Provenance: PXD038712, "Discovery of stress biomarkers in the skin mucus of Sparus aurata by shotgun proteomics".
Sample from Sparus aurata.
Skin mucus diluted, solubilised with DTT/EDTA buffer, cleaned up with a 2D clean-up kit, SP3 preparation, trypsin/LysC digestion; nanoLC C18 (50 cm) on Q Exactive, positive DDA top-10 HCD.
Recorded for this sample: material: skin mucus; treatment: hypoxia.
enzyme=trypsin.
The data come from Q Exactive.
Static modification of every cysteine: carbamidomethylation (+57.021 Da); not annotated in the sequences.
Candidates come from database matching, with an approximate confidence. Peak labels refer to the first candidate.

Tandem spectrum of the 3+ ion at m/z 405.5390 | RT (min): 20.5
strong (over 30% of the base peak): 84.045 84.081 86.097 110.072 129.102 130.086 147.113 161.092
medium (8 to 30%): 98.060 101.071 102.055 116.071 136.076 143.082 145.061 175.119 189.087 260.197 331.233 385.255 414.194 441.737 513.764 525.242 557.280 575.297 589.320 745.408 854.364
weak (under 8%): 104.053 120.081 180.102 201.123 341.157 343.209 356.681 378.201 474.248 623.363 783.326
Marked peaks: {"147.113": "y_1 +K", "260.197": "y_2 +L", "331.233": "y_3 +A", "589.320": "y_5 +EE", "745.408": "y_7 +GV", "441.737": "y_8++ +H", "513.764": "y_10++ +GS", "557.280": "y_11++ +S", "189.087": "b_2 +TS", "129.102": "y_1-H2O", "130.086": "y_1-NH3", "161.092": "a_2", "145.061": "internal SG", "84.045": "Imm-E-H2O", "84.081": "Imm-K-NH3", "86.097": "Imm-L/I", "102.055": "Imm-E", "110.072": "Imm-H"}
Plausible peptides:
- TSGSHGVEEALK (confidence 99%)
Modified residues: none | Monoisotopic mass: 1213.5939 Da | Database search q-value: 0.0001 | Source protein: Vinculin (VCL, A0A671YIS2) | Protein positions: 217-228 | Protein's organism: Sparus aurata